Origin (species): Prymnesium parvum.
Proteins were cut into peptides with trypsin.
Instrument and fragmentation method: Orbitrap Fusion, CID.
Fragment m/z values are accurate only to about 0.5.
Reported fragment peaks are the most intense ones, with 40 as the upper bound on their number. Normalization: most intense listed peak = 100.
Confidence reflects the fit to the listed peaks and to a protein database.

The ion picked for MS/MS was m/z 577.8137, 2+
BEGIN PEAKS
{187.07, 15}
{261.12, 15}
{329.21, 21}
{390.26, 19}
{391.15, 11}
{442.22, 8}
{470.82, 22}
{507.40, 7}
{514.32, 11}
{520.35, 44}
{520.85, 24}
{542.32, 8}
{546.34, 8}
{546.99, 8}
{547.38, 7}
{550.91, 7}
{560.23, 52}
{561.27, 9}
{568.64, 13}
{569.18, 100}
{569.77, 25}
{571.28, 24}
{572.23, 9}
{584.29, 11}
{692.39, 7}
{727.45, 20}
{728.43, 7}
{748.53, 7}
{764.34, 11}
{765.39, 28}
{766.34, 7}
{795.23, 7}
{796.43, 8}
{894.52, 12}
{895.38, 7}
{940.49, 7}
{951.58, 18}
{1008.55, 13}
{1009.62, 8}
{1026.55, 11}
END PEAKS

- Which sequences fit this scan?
  DVNVRPNVGGK - high

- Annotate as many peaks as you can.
  y(3)	261.12
y(6)	571.28
y(7)	727.45
y(9)	940.49
y(9)^2	470.82
y(10)^2	520.35
b(3)	329.21
b(5)	584.29
b(8)	894.52
b(9)	951.58
b(10)	1008.55
a(2) or y(2)-NH3	187.07
prec-H2O^2	569.18
y(6) iso1	572.23
y(7) iso1	728.43
b(8) iso1	895.38
b(10) iso1	1009.62

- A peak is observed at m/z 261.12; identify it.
  At m/z 261.12 the ion is y(3), which denotes the last 3 residues (GGK), charge 1+.

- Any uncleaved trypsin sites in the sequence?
  Zero.